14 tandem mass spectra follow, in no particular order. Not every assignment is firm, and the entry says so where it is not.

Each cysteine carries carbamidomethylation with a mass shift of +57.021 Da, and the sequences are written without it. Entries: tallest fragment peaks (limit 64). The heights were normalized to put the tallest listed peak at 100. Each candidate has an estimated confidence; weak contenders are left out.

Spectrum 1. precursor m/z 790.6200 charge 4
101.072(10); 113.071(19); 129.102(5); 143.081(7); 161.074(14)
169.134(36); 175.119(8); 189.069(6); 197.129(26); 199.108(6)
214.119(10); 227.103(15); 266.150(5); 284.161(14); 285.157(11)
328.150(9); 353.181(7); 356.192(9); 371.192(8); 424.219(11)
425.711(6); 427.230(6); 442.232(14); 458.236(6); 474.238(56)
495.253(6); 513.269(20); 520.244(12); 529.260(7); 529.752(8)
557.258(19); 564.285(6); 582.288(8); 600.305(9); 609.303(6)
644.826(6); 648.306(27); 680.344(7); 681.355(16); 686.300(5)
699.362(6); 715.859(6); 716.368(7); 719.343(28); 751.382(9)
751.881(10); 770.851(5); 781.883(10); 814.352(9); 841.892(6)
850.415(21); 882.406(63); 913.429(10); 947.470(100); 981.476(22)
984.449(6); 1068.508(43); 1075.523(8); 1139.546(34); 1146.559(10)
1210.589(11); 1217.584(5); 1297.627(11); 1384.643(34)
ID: GMPETTQ[+0.9840]PDKQCGQVAAAAAAQPPASHGPER - outside chance; GMPETTQPDKQCGQ[+0.9840]VAAAAAAQPPASHGPER - outside chance; GMPETTQPDKQ[+0.9840]CGQVAAAAAAQPPASHGPER - outside chance; GMPETTQPDKQCGQVAAAAAAQPPASHGPER picked at isotope +1 - outside chance
Source protein: BAG family molecular chaperone regulator 3 (BAG3, O95817)
Fragment annotation for the first candidate: 101.072 Q immonium | 161.074 a2 | 175.119 y1 | 189.069 b2 | 214.119 int(AAA) | 266.150 int(PPA) | 285.157 int(GQV) | 328.150 int(PET) | 353.181 int(PPAS) | 356.192 int(GQVA) | 425.711 y8²⁺ | 458.236 y4 | 474.238 y9²⁺ | 529.260 y10-H2O²⁺ | 529.752 y10-NH3²⁺ | 600.305 y12-H2O²⁺ | 609.303 y12²⁺ | 644.826 y13²⁺ | 680.344 y14²⁺ | 715.859 y15²⁺ | 719.343 y28⁴⁺ | 751.382 y16²⁺ | 751.881 y16²⁺ isotope | 850.415 y8 | 947.470 y9 | 1075.523 y10 | 1146.559 y11 | 1217.584 y12

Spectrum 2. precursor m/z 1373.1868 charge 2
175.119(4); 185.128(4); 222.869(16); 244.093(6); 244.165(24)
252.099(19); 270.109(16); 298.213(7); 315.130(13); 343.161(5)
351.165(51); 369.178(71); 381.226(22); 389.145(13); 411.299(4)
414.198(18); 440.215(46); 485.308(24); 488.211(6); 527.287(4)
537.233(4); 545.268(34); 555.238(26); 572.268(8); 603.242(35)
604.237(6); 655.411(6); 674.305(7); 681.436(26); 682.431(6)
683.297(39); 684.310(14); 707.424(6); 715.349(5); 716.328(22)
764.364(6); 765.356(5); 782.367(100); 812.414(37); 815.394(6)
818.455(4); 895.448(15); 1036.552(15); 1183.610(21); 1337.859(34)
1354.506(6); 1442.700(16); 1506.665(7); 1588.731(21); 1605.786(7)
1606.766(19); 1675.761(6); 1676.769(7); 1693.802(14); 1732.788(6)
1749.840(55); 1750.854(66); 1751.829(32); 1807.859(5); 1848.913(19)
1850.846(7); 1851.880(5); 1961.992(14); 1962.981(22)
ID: [+42.0106]-QTVADQVLVGSYCVFSNQGGLVHPK - probable
Modified residues: acetylation on the N-terminus
Monoisotopic mass: 2744.3592 Da
Error: -0.1 ppm
Matched intensity: 25%
Bonds covered: 10 of 24
Source protein: Eukaryotic translation initiation factor 6 (EIF6, P56537)
Order taken from the database: Q1-V7, G10-S11, C13-V14, S16-Q18, G19-V22, P24-K25
Fragment annotation: 244.165 y2 | 381.226 y3 | 707.424 y7 | 818.455 y8-NH3 | 1036.552 y10 | 1183.610 y11 | 1442.700 y13 | 1605.786 y14 | 1732.788 y16-NH3 | 1749.840 y16 | 1750.854 y16 isotope | 1848.913 y17 | 1961.992 y18 | 1962.981 y18 isotope

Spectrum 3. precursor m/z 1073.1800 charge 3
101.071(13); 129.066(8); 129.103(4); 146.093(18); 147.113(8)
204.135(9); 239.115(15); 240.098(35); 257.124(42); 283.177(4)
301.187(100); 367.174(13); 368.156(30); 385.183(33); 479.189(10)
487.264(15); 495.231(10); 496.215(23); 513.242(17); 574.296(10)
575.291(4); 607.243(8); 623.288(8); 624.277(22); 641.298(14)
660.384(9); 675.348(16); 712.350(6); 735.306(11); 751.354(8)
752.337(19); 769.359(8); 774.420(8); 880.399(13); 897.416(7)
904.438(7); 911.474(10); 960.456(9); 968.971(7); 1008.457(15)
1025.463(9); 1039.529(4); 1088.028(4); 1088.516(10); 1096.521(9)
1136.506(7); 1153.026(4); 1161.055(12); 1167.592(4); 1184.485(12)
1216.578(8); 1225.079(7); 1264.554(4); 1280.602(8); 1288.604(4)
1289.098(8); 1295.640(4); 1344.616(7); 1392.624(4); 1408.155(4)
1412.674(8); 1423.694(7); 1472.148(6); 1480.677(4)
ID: QQQQQQQQQQQ[+0.9840]QQQQQQQHVTSWPGK - uncertain; QQQQQQQQQQQQQQ[+0.9840]QQQQHVTSWPGK - outside chance; QQQQQQQQQQQQQQQQQQHVTSWPGK picked at isotope +1 - outside chance; QQQQQQQQQQQQQ[+0.9840]QQQQQHVTSWPGK - outside chance
Fragment annotation for the first candidate: 101.071 a1 | 129.103 y1-H2O | 147.113 y1 | 204.135 y2 | 239.115 b2-H2O | 240.098 b2-NH3 | 257.124 b2 | 283.177 y3-H2O | 301.187 y3 | 367.174 b3-H2O | 368.156 b3-NH3 | 385.183 b3 | 487.264 y4 | 495.231 b4-H2O | 496.215 b4-NH3 | 513.242 b4 | 574.296 y5 | 575.291 y10-H2O²⁺ | 623.288 b5-H2O | 624.277 b5-NH3 | 641.298 b5 | 675.348 y6 | 712.350 y12²⁺ | 751.354 b6-H2O | 752.337 b6-NH3 | 769.359 b6 | 774.420 y7 | 880.399 b7-NH3 | 897.416 b7 | 904.438 y15²⁺ | 911.474 y8 | 960.456 y16-NH3²⁺ | 968.971 y16²⁺ | 1008.457 b8-NH3 | 1025.463 b8 | 1039.529 y9 | 1088.028 y18-H2O²⁺ | 1088.516 y18-NH3²⁺ | 1136.506 b9-NH3 | 1161.055 y19²⁺ | 1167.592 y10 | 1216.578 y20-NH3²⁺ | 1225.079 y20²⁺ | 1264.554 b10-NH3 | 1280.602 y21-NH3²⁺ | 1289.098 y21²⁺ | 1295.640 y11 | 1344.616 y22-NH3²⁺ | 1392.624 b11-H2O | 1408.155 y23-H2O²⁺ | 1423.694 y12

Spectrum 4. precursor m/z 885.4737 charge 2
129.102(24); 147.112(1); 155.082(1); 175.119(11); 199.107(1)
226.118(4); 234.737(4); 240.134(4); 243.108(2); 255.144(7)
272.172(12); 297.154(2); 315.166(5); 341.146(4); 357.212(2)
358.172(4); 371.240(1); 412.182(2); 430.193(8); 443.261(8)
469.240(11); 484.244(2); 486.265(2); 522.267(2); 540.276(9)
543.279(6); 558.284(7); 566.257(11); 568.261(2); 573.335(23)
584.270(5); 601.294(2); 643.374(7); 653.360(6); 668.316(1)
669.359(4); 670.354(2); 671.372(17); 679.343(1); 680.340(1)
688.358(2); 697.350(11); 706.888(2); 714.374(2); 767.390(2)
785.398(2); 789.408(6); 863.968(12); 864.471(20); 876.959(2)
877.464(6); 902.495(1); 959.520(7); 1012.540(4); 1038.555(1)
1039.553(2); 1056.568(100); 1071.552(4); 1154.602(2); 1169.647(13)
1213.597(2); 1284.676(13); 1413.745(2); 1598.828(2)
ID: [+43.0058]-KGEKDIPGLTDTTVPR - secure
Modified residues: carbamylation on the N-terminus
Monoisotopic mass: 1768.9319 Da
Error: +0.5 ppm
Matched intensity: 59%
Bonds covered: 13 of 15
Source protein: Small ribosomal subunit protein eS6 (RPS6, P62753)
Order taken from the database: G2-E3
Fragment annotation: 155.082 int(PG) | 175.119 y1 | 255.144 y2-NH3 | 272.172 y2 | 297.154 int(GEK-H2O) | 315.166 int(GEK) | 341.146 b3-NH3 | 357.212 int(KDI) | 358.172 b3 | 371.240 y3 | 430.193 int(GEKD) | 469.240 b4-NH3 | 486.265 b4 | 573.335 y5 | 584.270 b5-NH3 | 601.294 b5 | 670.354 y6-H2O | 688.358 y6 | 697.350 b6-NH3 | 706.888 y13²⁺ | 714.374 b6 | 789.408 y7 | 876.959 parent-NH3²⁺ | 902.495 y8 | 959.520 y9 | 1038.555 y10-H2O | 1039.553 y10-NH3 | 1056.568 y10 | 1169.647 y11 | 1284.676 y12 | 1598.828 y15

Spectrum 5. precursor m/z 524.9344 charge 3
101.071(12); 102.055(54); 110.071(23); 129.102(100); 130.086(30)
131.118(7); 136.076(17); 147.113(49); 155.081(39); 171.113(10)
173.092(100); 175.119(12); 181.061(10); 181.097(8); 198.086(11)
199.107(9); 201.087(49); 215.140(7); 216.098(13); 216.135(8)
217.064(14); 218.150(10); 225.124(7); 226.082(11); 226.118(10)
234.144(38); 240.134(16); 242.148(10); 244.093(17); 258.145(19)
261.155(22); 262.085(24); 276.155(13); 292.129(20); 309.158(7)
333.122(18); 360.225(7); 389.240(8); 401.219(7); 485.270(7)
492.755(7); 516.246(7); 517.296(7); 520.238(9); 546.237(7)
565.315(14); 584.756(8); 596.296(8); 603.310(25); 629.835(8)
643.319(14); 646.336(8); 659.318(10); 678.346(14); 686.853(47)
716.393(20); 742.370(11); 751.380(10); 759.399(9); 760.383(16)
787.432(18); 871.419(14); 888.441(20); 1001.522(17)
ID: AENEKIQNEQLEK - secure
Modified residues: none
Monoisotopic mass: 1571.7791 Da
Error: +1.4 ppm
Matched intensity: 54%
Bonds covered: 12 of 12
Source protein: Nucleoprotein TPR (TPR, P12270)
Order taken from the database: none
Fragment annotation: 101.071 Q immonium | 102.055 E immonium | 129.102 y1-H2O | 130.086 y1-NH3 | 147.113 y1 | 173.092 a2 | 201.087 b2 | 258.145 y2-H2O | 276.155 y2 | 389.240 y3 | 485.270 int(NEKI) | 492.755 y8-NH3²⁺ | 517.296 y4 | 520.238 b9-NH3²⁺ | 565.315 y9²⁺ | 629.835 y10²⁺ | 646.336 y5 | 678.346 y11-NH3²⁺ | 686.853 y11²⁺ | 742.370 y6-H2O | 751.380 y12²⁺ | 760.383 y6 | 871.419 y7-NH3 | 888.441 y7 | 1001.522 y8

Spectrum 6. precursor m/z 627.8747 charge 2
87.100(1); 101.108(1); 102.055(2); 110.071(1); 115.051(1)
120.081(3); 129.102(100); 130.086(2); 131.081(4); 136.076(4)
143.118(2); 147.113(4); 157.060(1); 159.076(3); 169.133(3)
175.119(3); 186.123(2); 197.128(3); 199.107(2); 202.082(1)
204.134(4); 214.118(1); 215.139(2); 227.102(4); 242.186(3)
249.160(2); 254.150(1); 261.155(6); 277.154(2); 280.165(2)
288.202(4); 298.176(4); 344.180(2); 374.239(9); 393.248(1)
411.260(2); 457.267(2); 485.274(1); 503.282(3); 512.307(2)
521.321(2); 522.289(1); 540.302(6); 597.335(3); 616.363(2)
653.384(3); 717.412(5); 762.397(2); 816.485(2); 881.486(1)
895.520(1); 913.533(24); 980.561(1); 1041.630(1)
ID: [+43.0058]-GIKPVTLELGGK - secure
Modified residues: carbamylation on the N-terminus
Monoisotopic mass: 1253.7343 Da
Error: +0.4 ppm
Matched intensity: 76%
Bonds covered: 10 of 11
Source protein: 4-trimethylaminobutyraldehyde dehydrogenase (ALDH9A1, P49189)
Order taken from the database: G1-I2
Fragment annotation: 101.108 K immonium | 102.055 E immonium | 129.102 y1-H2O | 130.086 y1-NH3 | 147.113 y1 | 186.123 a2 | 204.134 y2 | 214.118 b2 | 261.155 y3 | 280.165 int(PVT-H2O) | 298.176 int(PVT) | 344.180 int(TLE) | 374.239 y4 | 411.260 int(PVTL) | 457.267 y9²⁺ | 485.274 y5-H2O | 503.282 y5 | 512.307 y10-H2O²⁺ | 521.321 y10²⁺ | 540.302 int(PVTLE) | 616.363 y6 | 653.384 int(PVTLEL) | 717.412 y7 | 816.485 y8 | 895.520 y9-H2O | 913.533 y9 | 1041.630 y10

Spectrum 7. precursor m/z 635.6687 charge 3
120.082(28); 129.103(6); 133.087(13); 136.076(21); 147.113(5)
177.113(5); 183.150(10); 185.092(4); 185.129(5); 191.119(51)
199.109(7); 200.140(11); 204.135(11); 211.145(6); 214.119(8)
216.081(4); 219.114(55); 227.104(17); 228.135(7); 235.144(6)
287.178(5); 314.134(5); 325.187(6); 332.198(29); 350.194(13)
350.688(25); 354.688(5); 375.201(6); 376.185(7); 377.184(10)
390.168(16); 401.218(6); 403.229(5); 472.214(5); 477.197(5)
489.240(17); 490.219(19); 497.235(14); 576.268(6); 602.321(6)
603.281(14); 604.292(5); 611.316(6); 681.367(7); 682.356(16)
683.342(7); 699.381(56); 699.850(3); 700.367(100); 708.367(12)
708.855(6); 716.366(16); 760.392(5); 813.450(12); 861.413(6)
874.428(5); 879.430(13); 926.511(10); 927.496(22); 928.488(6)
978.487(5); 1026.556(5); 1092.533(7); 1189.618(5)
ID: AFLASPEYVNLPIN[+0.9840]GNGK - uncertain; AFLASPEYVNLPINGN[+0.9840]GK - outside chance; AFLASPEYVN[+0.9840]LPINGNGK - outside chance
Source protein: Glutathione S-transferase P (GSTP1, P09211)
Fragment annotation for the first candidate: 120.082 F immonium | 129.103 y1-H2O | 136.076 Y immonium | 147.113 y1 | 183.150 int(LP-CO) | 185.092 int(SP) | 185.129 int(LA) | 191.119 a2 | 199.109 int(PE-CO) | 200.140 int(NL-CO) | 204.135 y2 | 211.145 int(LP) | 214.119 int(VN) | 219.114 b2 | 227.104 int(PE) | 228.135 int(NL) | 314.134 int(SPE) | 325.187 int(NLP) | 332.198 b3 | 350.688 y7²⁺ | 375.201 y4 | 377.184 int(YVN) | 390.168 int(PEY) | 403.229 b4 | 477.197 int(SPEY) | 490.219 y5 | 497.235 int(PIN[+0.9840]GN) | 603.281 int(PEYVN) | 683.342 y7-NH3 | 699.850 y13-NH3²⁺ | 700.367 y7 | 708.367 y13²⁺ | 716.366 b7 | 813.450 y8 | 861.413 b8-H2O | 879.430 b8 | 927.496 y9 | 978.487 b9 | 1026.556 y10 | 1092.533 b10 | 1189.618 y11

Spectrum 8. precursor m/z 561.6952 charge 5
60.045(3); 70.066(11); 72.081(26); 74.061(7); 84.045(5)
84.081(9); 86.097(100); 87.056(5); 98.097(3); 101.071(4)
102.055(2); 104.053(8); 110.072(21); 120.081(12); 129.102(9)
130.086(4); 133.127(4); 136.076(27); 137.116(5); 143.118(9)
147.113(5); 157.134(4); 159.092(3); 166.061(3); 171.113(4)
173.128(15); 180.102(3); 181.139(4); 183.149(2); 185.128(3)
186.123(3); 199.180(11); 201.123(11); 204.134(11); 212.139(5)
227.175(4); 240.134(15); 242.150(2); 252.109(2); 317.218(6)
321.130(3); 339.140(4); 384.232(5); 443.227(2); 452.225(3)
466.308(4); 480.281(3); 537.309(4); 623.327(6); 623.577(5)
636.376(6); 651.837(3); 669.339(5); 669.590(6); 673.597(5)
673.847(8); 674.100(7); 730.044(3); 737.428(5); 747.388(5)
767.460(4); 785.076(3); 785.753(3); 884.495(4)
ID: LSNHISSLFREDQIYRIDHYLGK - probable
Modified residues: none
Monoisotopic mass: 2803.4406 Da
Error: -0.3 ppm
Matched intensity: 61%
Bonds covered: 8 of 22
Source protein: Glucose-6-phosphate 1-dehydrogenase (G6PD, P11413)
Order taken from the database: L1-S2, N3-H4, S6-D18
Fragment annotation: 60.045 S immonium | 74.061 y1²⁺ | 84.045 E-H2O immonium | 84.081 K-NH3 immonium | 86.097 L/I immonium | 87.056 N immonium | 101.071 Q immonium | 102.055 E immonium | 110.072 H immonium | 120.081 F immonium | 129.102 y1-H2O | 130.086 y1-NH3 | 136.076 Y immonium | 143.118 int(LG-CO) | 147.113 y1 | 171.113 int(LG) | 173.128 a2 | 186.123 y2-H2O | 201.123 b2 | 204.134 y2 | 242.150 int(QI) | 252.109 int(NH) | 317.218 y3 | 321.130 int(SNH-H2O) | 339.140 int(SNH) | 452.225 b4 | 480.281 y4 | 730.044 b18³⁺ | 747.388 y18³⁺ | 785.076 y19³⁺

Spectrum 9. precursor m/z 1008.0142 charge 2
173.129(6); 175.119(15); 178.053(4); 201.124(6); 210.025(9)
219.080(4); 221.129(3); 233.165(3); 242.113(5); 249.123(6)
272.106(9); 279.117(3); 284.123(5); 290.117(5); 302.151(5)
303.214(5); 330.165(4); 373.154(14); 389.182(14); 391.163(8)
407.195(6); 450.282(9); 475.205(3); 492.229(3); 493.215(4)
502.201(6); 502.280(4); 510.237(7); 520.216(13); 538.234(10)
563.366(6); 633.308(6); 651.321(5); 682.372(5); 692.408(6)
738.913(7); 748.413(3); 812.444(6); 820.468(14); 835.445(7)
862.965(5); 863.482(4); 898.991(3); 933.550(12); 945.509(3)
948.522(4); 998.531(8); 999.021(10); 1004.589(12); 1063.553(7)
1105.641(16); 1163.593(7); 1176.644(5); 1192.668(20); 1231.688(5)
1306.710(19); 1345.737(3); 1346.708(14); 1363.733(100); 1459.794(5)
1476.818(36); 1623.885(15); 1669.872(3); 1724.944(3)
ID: MSATFIGNSTAIQELFKR picked at isotope +1 - probable
Modified residues: none
Monoisotopic mass: 2013.0353 Da
Matched intensity: 72%
Bonds covered: 16 of 17
Order taken from the database: M1-S2
Fragment annotation: 175.119 y1 | 219.080 b2 | 221.129 int(TF-CO) | 249.123 int(TF) | 272.106 b3-H2O | 290.117 b3 | 303.214 y2 | 373.154 b4-H2O | 391.163 b4 | 407.195 int(SATF) | 450.282 y3 | 510.237 a5 | 538.234 b5 | 563.366 y4 | 633.308 b6-H2O | 651.321 b6 | 682.372 y12²⁺ | 692.408 y5 | 738.913 y13²⁺ | 812.444 y14²⁺ | 820.468 y6 | 862.965 y15²⁺ | 933.550 y7 | 999.021 parent-NH3²⁺ | 1004.589 y8 | 1105.641 y9 | 1192.668 y10 | 1306.710 y11 | 1346.708 y12-NH3 | 1363.733 y12 | 1459.794 y13-NH3 | 1476.818 y13 | 1623.885 y14 | 1724.944 y15

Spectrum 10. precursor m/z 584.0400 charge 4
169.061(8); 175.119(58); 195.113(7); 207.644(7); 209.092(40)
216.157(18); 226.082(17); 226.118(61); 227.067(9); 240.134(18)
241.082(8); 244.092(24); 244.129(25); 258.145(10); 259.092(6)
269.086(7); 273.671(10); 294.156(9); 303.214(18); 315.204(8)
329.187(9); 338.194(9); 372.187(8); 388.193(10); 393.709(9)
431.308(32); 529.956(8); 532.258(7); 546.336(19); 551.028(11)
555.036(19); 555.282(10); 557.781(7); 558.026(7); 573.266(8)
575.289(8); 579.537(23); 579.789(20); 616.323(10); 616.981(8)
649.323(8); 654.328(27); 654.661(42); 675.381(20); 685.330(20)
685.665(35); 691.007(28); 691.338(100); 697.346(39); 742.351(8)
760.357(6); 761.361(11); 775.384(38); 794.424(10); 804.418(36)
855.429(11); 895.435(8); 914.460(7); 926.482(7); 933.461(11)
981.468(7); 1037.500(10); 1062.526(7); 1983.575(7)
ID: DKQDEEQRLKEEEEDKKR picked at isotope +1 - probable
Modified residues: none
Monoisotopic mass: 2331.1302 Da
Matched intensity: 61%
Bonds covered: 11 of 17
Source protein: Calreticulin (CALR, P27797)
Order taken from the database: D4-E6, Q7-E11
Fragment annotation: 175.119 y1 | 207.644 y3-NH3²⁺ | 216.157 y3²⁺ | 226.118 b2-H2O | 240.134 int(KE-H2O) | 241.082 int(EE-H2O) | 244.092 int(QD) | 244.129 b2 | 258.145 int(KE) | 259.092 int(EE) | 273.671 y4²⁺ | 303.214 y2 | 329.187 y5-H2O²⁺ | 338.194 y5²⁺ | 372.187 b3 | 393.709 y6-H2O²⁺ | 431.308 y3 | 529.956 y12³⁺ | 546.336 y4 | 555.036 y17⁴⁺ | 555.282 y17⁴⁺ isotope | 579.537 parent-NH3⁴⁺ | 579.789 parent-NH3⁴⁺ isotope | 654.328 y15³⁺ | 654.661 y15³⁺ isotope | 675.381 y5 | 691.338 b11-H2O²⁺ | 794.424 y12²⁺ | 804.418 y6 | 914.460 y14-H2O²⁺ | 933.461 y7

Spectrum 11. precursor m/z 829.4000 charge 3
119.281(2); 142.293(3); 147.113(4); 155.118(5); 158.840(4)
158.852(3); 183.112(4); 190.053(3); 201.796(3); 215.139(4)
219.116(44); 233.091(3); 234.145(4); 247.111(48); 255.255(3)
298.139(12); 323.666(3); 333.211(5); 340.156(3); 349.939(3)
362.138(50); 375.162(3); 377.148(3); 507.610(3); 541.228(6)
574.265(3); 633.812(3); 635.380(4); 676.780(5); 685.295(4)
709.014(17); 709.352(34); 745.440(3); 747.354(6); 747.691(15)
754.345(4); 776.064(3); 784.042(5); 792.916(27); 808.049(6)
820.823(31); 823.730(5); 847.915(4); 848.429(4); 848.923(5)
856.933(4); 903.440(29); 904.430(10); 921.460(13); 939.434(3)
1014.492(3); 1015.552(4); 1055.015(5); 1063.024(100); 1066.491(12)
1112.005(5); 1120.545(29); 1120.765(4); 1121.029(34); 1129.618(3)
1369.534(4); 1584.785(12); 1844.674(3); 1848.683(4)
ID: M[+15.9949]VDPGEEQPTQENPKENTLVSK - probable
Modified residues: oxidation on M1
Monoisotopic mass: 2485.1642 Da
Error: +5.6 ppm
Matched intensity: 61%
Bonds covered: 10 of 21
Source protein: Neuroendocrine convertase 1 (PCSK1, P29120)
Order taken from the database: M1-V2, G5-E6, P9-E12, N13-L19
Fragment annotation: 147.113 y1 | 183.112 b2-CH4SO | 215.139 y4-NH3²⁺ | 219.116 a2 | 234.145 y2 | 247.111 b2 | 298.139 b3-CH4SO | 333.211 y3 | 362.138 b3 | 541.228 int(PGEEQ) | 709.014 y19³⁺ | 709.352 y19³⁺ isotope | 792.916 y14²⁺ | 823.730 parent-NH3³⁺ | 848.429 y15-NH3²⁺ | 848.923 y15-NH3²⁺ isotope | 856.933 y15²⁺ | 921.460 y16²⁺ | 1014.492 y18²⁺ | 1063.024 y19²⁺ | 1120.545 y20²⁺ | 1129.618 y10

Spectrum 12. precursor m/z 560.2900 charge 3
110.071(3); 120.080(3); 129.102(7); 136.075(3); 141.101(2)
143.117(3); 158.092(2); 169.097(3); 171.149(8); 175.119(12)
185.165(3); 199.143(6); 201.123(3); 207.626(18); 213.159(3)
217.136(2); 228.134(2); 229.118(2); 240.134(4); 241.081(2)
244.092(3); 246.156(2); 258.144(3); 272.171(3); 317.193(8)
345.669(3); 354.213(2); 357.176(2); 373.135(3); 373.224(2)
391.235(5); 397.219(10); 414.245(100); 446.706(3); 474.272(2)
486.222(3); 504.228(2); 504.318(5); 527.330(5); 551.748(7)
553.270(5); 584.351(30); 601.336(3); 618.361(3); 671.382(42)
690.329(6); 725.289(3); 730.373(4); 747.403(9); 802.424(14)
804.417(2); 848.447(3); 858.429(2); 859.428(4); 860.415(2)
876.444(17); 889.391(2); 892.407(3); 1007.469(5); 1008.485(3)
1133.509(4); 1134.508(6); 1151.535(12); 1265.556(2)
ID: KYVLNEEMSGLPAAR picked at isotope +1 - probable
Modified residues: none
Monoisotopic mass: 1676.8556 Da
Matched intensity: 79%
Bonds covered: 12 of 14
Source protein: Fatty acyl-CoA reductase 1 (FAR1, Q8WVX9)
Order taken from the database: K1-V3
Fragment annotation: 136.075 Y immonium | 141.101 int(PA-CO) | 158.092 y1-NH3 | 169.097 int(PA) | 175.119 y1 | 185.165 int(VL-CO) | 207.626 y4²⁺ | 213.159 int(VL) | 228.134 int(LN) | 240.134 int(PAA) | 244.092 int(NE) | 246.156 y2 | 258.144 int(SGL) | 317.193 y3 | 357.176 int(LNE) | 373.135 int(NEE) | 373.224 b3-H2O | 391.235 b3 | 397.219 y4-NH3 | 414.245 y4 | 486.222 int(LNEE) | 504.318 b4 | 527.330 y5 | 584.351 y6 | 601.336 b5-NH3 | 618.361 b5 | 671.382 y7 | 730.373 b6-NH3 | 747.403 b6 | 802.424 y8 | 848.447 a7 | 858.429 b7-H2O | 859.428 b7-H2O isotope | 876.444 b7 | 1134.508 b10-NH3 | 1151.535 b10

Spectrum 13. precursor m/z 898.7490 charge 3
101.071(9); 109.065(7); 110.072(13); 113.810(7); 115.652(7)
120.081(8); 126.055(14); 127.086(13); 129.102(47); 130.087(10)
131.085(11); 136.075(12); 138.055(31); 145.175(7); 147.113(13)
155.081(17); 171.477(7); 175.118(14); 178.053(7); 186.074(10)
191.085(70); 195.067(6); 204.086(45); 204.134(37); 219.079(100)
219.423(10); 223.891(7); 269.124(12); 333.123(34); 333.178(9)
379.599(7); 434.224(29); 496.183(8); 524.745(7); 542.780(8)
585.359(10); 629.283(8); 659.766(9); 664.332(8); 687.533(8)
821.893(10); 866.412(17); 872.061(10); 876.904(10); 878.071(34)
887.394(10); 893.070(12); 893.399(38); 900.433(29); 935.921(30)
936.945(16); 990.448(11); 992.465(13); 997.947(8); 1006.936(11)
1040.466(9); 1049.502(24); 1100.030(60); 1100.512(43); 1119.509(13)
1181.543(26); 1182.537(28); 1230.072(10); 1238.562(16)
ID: M[+15.9949]ANYTNLTQGAKEHEEAENITEGK - probable
Modified residues: oxidation on M1
Monoisotopic mass: 2693.2239 Da
Error: +0.5 ppm
Matched intensity: 57%
Bonds covered: 11 of 23
Source protein: Solute carrier family 12 member 6 (SLC12A6, Q9UHW9)
Order taken from the database: M1-A2, L7-A11, K12-H14, E15-I20
Fragment annotation: 101.071 Q immonium | 110.072 H immonium | 129.102 y1-H2O | 130.087 y1-NH3 | 136.075 Y immonium | 147.113 y1 | 155.081 b2-CH4SO | 191.085 a2 | 204.134 y2 | 219.079 b2 | 269.124 b3-CH4SO | 333.123 b3 | 333.178 y3 | 434.224 y4 | 496.183 b4 | 876.904 y16-NH3²⁺ | 893.070 parent-NH3³⁺ | 893.399 parent-NH3³⁺ isotope | 992.465 y18²⁺ | 1049.502 y19²⁺ | 1100.030 y20²⁺ | 1119.509 y10 | 1181.543 b11 | 1182.537 b11 isotope | 1230.072 y22-NH3²⁺ | 1238.562 y22²⁺

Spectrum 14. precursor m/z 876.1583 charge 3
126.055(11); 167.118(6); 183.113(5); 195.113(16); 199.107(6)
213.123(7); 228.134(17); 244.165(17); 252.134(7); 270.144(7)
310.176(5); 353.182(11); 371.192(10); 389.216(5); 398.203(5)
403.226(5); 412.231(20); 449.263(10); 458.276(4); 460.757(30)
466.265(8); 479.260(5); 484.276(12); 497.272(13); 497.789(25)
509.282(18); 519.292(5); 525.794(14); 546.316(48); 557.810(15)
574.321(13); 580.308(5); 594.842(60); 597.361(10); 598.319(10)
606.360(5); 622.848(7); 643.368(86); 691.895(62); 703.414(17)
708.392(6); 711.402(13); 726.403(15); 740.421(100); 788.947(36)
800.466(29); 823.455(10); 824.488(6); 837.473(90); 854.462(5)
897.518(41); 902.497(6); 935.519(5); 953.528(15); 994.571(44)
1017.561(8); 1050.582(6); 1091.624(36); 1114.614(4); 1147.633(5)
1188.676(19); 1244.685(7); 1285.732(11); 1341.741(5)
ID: GAVPTATIIEPPPPPPPPPPPPPPAPK - secure
Modified residues: none
Monoisotopic mass: 2625.4570 Da
Error: -1.5 ppm
Matched intensity: 80%
Bonds covered: 18 of 26
Source protein: Formin-binding protein 4 (FNBP4, Q8N3X1)
Order taken from the database: G1-V3, P4-A6, P22-A25, P26-K27
Fragment annotation: 167.118 int(PP-CO) | 195.113 int(PP) | 199.107 int(PT) | 228.134 b3 | 244.165 y2 | 252.134 int(PTA-H2O) | 270.144 int(PTA) | 371.192 int(PTAT) | 389.216 int(PPPP) | 449.263 y9²⁺ | 479.260 b6-H2O | 484.276 int(PTATI) | 497.272 b6 | 497.789 y10²⁺ | 546.316 y11²⁺ | 580.308 b7-H2O | 594.842 y12²⁺ | 597.361 int(PTATII) | 598.319 b7 | 606.360 y6 | 643.368 y13²⁺ | 691.895 y14²⁺ | 703.414 y7 | 711.402 b8 | 740.421 y15²⁺ | 788.947 y16²⁺ | 800.466 y8 | 824.488 b9 | 837.473 y17²⁺ | 897.518 y9 | 935.519 b10-H2O | 953.528 b10 | 994.571 y10 | 1050.582 b11 | 1091.624 y11 | 1147.633 b12 | 1188.676 y12 | 1244.685 b13 | 1285.732 y13 | 1341.741 b14

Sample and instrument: Source species: Homo sapiens. Proteins were digested with trypsin. Ion dissociation was performed by HCD.